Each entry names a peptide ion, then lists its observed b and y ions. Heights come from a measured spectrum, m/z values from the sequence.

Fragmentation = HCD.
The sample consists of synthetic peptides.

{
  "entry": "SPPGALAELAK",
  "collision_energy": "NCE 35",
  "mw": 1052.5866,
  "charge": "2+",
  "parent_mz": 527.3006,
  "peaks": {"147.113": [132, "y1"], "185.092": [467, "b2"], "218.150": [38, "y2"], "282.145": [44, "b3"], "331.234": [48, "y3"], "339.166": [13, "b4"], "435.258": [370, "y9++"], "460.277": [62, "y4"], "483.785": [555, "y10++"], "531.314": [80, "y5"], "644.398": [63, "y6"], "715.435": [58, "y7"], "772.456": [183, "y8"], "836.451": [11, "b9"], "869.509": [999, "y9"]}
}

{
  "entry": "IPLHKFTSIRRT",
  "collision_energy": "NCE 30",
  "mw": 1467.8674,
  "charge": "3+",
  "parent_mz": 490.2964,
  "peaks": {"120.066": [104, "y1"], "211.144": [163, "b2"], "324.228": [15, "b3"], "367.219": [15, "y6++"], "419.253": [96, "b7++"], "432.268": [22, "y3"], "440.754": [91, "y7++"], "461.287": [16, "b4"], "504.801": [340, "y8++"], "573.331": [816, "y9++"], "629.873": [743, "y10++"], "678.399": [999, "y11++"]}
}

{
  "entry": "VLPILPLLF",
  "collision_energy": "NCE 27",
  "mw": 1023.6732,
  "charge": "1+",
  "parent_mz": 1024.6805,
  "peaks": {"166.086": [3, "y1"], "213.160": [71, "b2"], "279.170": [176, "y2"], "310.213": [235, "b3"], "392.254": [20, "y3"], "423.297": [946, "b4"], "489.307": [999, "y4"], "536.381": [526, "b5"], "602.391": [171, "y5"], "633.433": [74, "b6"], "715.475": [1, "y6"], "746.517": [126, "b7"], "812.528": [166, "y7"], "859.602": [109, "b8"], "925.612": [5, "y8"]}
}

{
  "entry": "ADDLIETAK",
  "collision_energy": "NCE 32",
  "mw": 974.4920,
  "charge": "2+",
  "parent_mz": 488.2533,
  "peaks": {"147.113": [134, "y1"], "187.071": [636, "b2"], "218.150": [170, "y2"], "302.098": [796, "b3"], "319.198": [439, "y3"], "337.708": [13, "y6++"], "415.182": [86, "b4"], "448.240": [584, "y4"], "528.266": [12, "b5"], "561.324": [999, "y5"], "674.408": [390, "y6"], "789.435": [793, "y7"], "904.462": [310, "y8"]}
}

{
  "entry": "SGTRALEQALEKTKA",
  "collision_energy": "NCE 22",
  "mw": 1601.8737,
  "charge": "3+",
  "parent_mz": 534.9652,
  "peaks": {"224.150": [92, "y4++"], "319.198": [86, "y3"], "345.213": [257, "y6++"], "358.190": [177, "b7++"], "380.732": [174, "y7++"], "422.220": [914, "b8++"], "444.761": [376, "y8++"], "447.293": [215, "y4"], "457.738": [999, "b9++"], "509.282": [99, "y9++"], "514.280": [239, "b10++"], "576.335": [630, "y5"], "578.801": [83, "b11++"], "586.331": [184, "b6"], "689.419": [474, "y6"], "693.373": [321, "b13++"], "715.373": [365, "b7"], "729.917": [99, "y13++"], "757.420": [234, "b14++"], "760.456": [413, "y7"], "843.432": [173, "b8"], "888.515": [86, "y8"], "914.469": [353, "b9"]}
}

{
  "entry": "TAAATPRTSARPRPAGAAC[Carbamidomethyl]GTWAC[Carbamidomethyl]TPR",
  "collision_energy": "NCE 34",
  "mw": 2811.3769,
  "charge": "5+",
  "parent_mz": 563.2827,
  "peaks": {"136.589": [9, "y2++"], "173.092": [344, "b2"], "175.119": [105, "y1"], "244.129": [47, "b3"], "267.129": [48, "y4++"], "272.172": [188, "y2"], "302.647": [32, "y5++"], "315.166": [11, "b4"], "373.219": [181, "y3"], "395.687": [49, "y6++"], "478.936": [12, "b14+++"], "502.615": [18, "b15+++"], "513.267": [15, "b6"], "533.250": [798, "y4"], "542.797": [42, "b11++"], "545.301": [26, "b17+++"], "568.980": [132, "b18+++"], "604.287": [999, "y5"], "622.323": [163, "b19+++"], "641.331": [444, "b20+++"], "675.013": [511, "b21+++"], "737.040": [58, "b22+++"], "760.719": [23, "b23+++"], "790.366": [358, "y6"], "852.966": [20, "b18++"], "864.906": [17, "y16++"], "891.414": [36, "y7"], "948.436": [48, "y8"], "961.492": [33, "b20++"]}
}

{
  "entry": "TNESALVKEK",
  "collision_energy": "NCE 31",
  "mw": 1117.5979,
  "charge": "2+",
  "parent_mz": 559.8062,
  "peaks": {"147.113": [255, "y1"], "216.098": [804, "b2"], "276.155": [152, "y2"], "345.140": [247, "b3"], "404.250": [411, "y3"], "432.173": [27, "b4"], "452.261": [39, "y8++"], "503.319": [284, "y4"], "509.282": [250, "y9++"], "616.403": [291, "y5"], "687.440": [408, "y6"], "774.472": [999, "y7"], "903.515": [694, "y8"], "972.500": [95, "b9"], "1017.557": [31, "y9"]}
}

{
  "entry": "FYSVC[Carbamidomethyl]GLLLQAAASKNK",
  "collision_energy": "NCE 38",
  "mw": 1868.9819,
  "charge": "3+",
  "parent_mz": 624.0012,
  "peaks": {"147.113": [102, "y1"], "261.156": [588, "y2"], "309.682": [23, "y6++"], "311.139": [508, "b2"], "345.201": [20, "y7++"], "389.251": [303, "y3"], "398.171": [202, "b3"], "409.230": [29, "y8++"], "465.772": [25, "y9++"], "476.283": [635, "y4"], "547.320": [617, "y5"], "618.357": [697, "y6"], "687.382": [229, "y13++"], "689.394": [999, "y7"], "714.292": [24, "b6"], "780.432": [59, "y15++"], "817.453": [642, "y8"], "930.537": [893, "y9"], "940.460": [25, "b8"], "1043.621": [583, "y10"], "1156.705": [88, "y11"], "1213.726": [245, "y12"], "1373.757": [136, "y13"]}
}

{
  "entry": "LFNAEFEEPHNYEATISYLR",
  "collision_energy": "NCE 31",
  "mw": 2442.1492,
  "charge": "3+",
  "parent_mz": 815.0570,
  "peaks": {"175.119": [285, "y1"], "261.160": [475, "b2"], "288.203": [79, "y2"], "375.203": [223, "b3"], "538.298": [211, "y4"], "651.382": [79, "y5"], "683.841": [265, "y11++"], "732.367": [999, "y12++"], "752.430": [132, "y6"], "823.467": [398, "y7"], "861.410": [72, "y14++"], "934.944": [383, "y15++"], "952.510": [370, "y8"], "999.466": [350, "y16++"], "1034.984": [240, "y17++"], "1092.006": [509, "y18++"], "1115.573": [422, "y9"], "1229.616": [526, "y10"], "1366.675": [108, "y11"], "1463.728": [565, "y12"], "1592.770": [89, "y13"]}
}

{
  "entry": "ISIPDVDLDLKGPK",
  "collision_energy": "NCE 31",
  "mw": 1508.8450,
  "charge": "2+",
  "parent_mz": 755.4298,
  "peaks": {"147.113": [15, "y1"], "201.123": [114, "b2"], "244.166": [9, "y2"], "301.187": [47, "y3"], "314.207": [7, "b3"], "429.282": [21, "y4"], "492.790": [36, "y9++"], "542.366": [51, "y5"], "550.303": [28, "y10++"], "598.830": [999, "y11++"], "655.372": [104, "y12++"], "657.393": [41, "y6"], "698.888": [17, "y13++"], "740.383": [9, "b7"], "770.477": [58, "y7"], "885.504": [113, "y8"], "984.572": [83, "y9"], "1099.599": [91, "y10"], "1196.652": [598, "y11"], "1309.736": [8, "y12"], "1396.768": [6, "y13"]}
}

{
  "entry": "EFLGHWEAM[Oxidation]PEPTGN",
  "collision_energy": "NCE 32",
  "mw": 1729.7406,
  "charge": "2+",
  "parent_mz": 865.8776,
  "peaks": {"133.061": [51, "y1"], "190.082": [58, "y2"], "277.118": [32, "b2"], "291.130": [137, "y3"], "388.183": [999, "y4"], "485.725": [9, "b8++"], "517.225": [22, "y5"], "559.242": [35, "b9++"], "584.283": [118, "b5"], "607.769": [9, "b10++"], "614.278": [204, "y6"], "672.290": [8, "b11++"], "761.313": [26, "y7"], "770.362": [142, "b6"], "899.405": [159, "b7"], "970.442": [272, "b8"], "1117.477": [347, "b9"], "1343.573": [164, "b11"]}
}

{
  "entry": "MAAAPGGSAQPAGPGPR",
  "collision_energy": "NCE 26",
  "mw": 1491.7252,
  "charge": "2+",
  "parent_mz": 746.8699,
  "peaks": {"175.119": [10, "y1"], "203.085": [37, "b2"], "274.122": [263, "b3"], "345.159": [180, "b4"], "426.246": [13, "y4"], "442.212": [6, "b5"], "483.267": [19, "y5"], "497.757": [3, "y11++"], "499.233": [11, "b6"], "554.305": [3, "y6"], "556.255": [5, "b7"], "574.794": [999, "y13++"], "610.313": [195, "y14++"], "643.287": [13, "b8"], "645.831": [33, "y15++"], "651.357": [156, "y7"], "681.350": [11, "y16++"], "714.324": [15, "b9"], "779.416": [37, "y8"], "842.383": [43, "b10"], "850.453": [36, "y9"], "937.485": [25, "y10"], "994.506": [33, "y11"], "1010.472": [4, "b12"], "1051.528": [52, "y12"], "1067.494": [4, "b13"], "1148.581": [695, "y13"], "1219.618": [20, "y14"], "1290.655": [11, "y15"]}
}